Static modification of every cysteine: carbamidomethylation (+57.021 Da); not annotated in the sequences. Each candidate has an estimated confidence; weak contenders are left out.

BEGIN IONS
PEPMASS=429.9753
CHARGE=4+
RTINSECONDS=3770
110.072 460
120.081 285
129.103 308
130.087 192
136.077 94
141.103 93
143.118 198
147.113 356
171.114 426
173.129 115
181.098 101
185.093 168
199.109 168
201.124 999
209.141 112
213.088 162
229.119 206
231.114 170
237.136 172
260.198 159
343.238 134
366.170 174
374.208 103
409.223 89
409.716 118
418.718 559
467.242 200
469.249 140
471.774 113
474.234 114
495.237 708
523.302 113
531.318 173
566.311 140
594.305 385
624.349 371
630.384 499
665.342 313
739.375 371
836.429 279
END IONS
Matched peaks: 147.11 y1, 523.30 y4, 624.35 y5, 739.38 y6, 836.43 y7, 418.72 y7^2+, 129.10 y1-18, 130.09 y1-17, 409.72 y7-18^2+, 495.24 b4-18, 594.31 b5-18, 665.34 b6-18, 143.12 internal VA-28, 171.11 internal VA, 181.10 internal PT-18, 185.09 internal PD-28, 199.11 internal PT, 209.14 internal VH-28, 213.09 internal PD, 237.14 internal VH, 110.07 imm H, 120.08 imm F, 136.08 imm Y
Leading candidate: EFVHVAPTPDTYRGK, 90%
Chemical formula: C78H117N21O23
Calculated mass: 1715.8631 Da
Intensity explained: 64%
Bonds covered: 5 of 14
Observed mass: 1715.872 Da
Stretches of unproven order: E1-T8, Y12-G14

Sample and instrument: The biological source of the sample is Homo sapiens. Sample details: method: Q Exactive, LC-MS/MS. Proteolysis: trypsin. Precursor fragmentation: HCD.